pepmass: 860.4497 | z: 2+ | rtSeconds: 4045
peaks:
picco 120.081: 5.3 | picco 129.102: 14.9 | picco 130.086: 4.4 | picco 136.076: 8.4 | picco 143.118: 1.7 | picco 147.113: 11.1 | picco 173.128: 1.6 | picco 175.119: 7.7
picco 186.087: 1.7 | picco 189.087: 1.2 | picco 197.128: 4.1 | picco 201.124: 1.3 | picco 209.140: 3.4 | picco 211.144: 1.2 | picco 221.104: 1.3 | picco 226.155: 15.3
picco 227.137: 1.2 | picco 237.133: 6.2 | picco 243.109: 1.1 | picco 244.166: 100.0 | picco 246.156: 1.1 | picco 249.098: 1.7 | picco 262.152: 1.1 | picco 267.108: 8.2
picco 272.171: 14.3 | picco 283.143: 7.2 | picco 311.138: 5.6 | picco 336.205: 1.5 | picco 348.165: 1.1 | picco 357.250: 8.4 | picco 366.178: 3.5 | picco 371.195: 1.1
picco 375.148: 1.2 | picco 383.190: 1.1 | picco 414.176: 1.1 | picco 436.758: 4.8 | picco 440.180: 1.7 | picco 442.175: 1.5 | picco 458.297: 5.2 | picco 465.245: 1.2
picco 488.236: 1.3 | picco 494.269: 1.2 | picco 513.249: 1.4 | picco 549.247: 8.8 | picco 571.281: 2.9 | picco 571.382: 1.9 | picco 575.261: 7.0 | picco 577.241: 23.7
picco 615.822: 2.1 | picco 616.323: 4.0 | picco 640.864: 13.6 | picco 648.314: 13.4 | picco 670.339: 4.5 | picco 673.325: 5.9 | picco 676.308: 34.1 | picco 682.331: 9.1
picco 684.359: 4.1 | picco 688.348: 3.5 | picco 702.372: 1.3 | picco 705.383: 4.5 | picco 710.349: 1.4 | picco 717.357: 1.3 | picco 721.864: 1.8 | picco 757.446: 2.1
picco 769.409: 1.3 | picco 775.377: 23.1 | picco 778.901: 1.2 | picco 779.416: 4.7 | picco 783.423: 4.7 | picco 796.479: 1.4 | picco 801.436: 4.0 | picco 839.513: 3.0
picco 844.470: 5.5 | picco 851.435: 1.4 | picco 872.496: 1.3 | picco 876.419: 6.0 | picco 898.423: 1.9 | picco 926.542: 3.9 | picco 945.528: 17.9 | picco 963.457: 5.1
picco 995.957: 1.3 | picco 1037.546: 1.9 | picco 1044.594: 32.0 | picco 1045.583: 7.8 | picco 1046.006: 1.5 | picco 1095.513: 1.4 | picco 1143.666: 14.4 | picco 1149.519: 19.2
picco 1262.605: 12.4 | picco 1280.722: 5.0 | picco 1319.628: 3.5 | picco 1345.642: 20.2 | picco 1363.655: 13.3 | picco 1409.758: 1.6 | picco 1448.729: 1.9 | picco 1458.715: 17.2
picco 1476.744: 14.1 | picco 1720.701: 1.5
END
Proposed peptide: YFEHVVTSGEITIPK (99%)
Error: -1.8 ppm | Explained intensity: 82% | Bond coverage: 12 of 14 | Neutral mass: 1718.885 Da
Identified fragments: {"120.081": "immonium F", "129.102": "y1-H2O", "130.086": "y1-NH3", "136.076": "immonium Y", "147.113": "y1", "173.128": "int(VT-CO)", "189.087": "int(TS)", "201.124": "int(VT)", "209.140": "int(HV-CO)", "211.144": "int(IP)", "226.155": "y2-H2O", "227.137": "y2-NH3", "237.133": "int(HV)", "244.166": "y2", "249.098": "int(EH-H2O)", "267.108": "int(EH)", "283.143": "a2", "311.138": "b2", "336.205": "int(HVV)", "348.165": "int(EHV-H2O)", "357.250": "y3", "366.178": "int(EHV)", "375.148": "int(TSGE)", "414.176": "int(FEH)", "440.180": "b3", "458.297": "y4", "465.245": "int(EHVV)", "513.249": "int(FEHV)", "549.247": "a4", "571.382": "y5", "575.261": "b10++", "577.241": "b4", "640.864": "y12++", "648.314": "a5", "673.325": "b12-H2O++", "676.308": "b5", "682.331": "b12++", "705.383": "y13++", "757.446": "y7", "775.377": "b6", "844.470": "y8", "876.419": "b7", "945.528": "y9", "963.457": "b8", "1044.594": "y10", "1143.666": "y11", "1149.519": "b10", "1262.605": "b11", "1280.722": "y12", "1345.642": "b12-H2O", "1363.655": "b12", "1409.758": "y13", "1458.715": "b13-H2O", "1476.744": "b13"}

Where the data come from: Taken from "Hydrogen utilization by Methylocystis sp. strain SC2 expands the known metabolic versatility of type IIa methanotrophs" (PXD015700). The sample originates from Methylocystis hydrogenophila. Experimental condition: strain: SC2; material: cells. The sample was digested using trypsin. The spectra were recorded on Q Exactive.